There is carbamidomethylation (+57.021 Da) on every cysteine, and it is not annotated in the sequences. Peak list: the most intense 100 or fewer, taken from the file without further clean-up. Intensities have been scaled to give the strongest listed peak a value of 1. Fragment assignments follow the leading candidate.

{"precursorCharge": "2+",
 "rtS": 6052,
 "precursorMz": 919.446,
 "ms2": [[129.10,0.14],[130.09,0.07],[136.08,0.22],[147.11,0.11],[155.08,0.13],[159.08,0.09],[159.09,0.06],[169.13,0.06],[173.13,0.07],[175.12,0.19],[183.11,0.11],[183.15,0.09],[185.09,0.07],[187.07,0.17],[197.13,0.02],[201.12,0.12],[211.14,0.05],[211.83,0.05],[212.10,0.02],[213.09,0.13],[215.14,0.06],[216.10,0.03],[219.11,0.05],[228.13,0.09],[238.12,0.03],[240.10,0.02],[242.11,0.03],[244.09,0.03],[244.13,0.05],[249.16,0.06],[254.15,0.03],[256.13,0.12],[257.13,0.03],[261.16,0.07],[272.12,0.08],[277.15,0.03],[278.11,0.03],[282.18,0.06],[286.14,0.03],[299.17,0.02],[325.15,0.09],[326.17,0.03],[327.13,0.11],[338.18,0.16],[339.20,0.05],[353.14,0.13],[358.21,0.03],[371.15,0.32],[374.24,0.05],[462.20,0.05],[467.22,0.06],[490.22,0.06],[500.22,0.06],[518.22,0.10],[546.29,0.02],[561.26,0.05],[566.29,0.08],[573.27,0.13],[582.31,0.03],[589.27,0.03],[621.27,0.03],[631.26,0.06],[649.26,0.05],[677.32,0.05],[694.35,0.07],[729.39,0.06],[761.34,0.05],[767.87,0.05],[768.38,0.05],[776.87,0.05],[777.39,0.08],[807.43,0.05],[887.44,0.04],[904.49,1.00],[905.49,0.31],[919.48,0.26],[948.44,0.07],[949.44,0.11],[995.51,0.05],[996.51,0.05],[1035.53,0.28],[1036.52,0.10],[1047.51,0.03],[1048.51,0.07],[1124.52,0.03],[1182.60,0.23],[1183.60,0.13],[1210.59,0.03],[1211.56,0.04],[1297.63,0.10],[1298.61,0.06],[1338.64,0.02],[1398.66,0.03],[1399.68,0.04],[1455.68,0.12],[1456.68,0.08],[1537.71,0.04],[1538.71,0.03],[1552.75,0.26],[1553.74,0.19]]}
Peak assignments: no ion series assigned
Plausible peptides: none found
Neutral mass: 1836.877 Da

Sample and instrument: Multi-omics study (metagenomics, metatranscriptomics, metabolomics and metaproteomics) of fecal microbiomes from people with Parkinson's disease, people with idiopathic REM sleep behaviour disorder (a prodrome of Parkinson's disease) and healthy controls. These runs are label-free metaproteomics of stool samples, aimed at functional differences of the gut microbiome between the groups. Peptides were generated by digestion with trypsin. The peptides were measured on Q Exactive HF.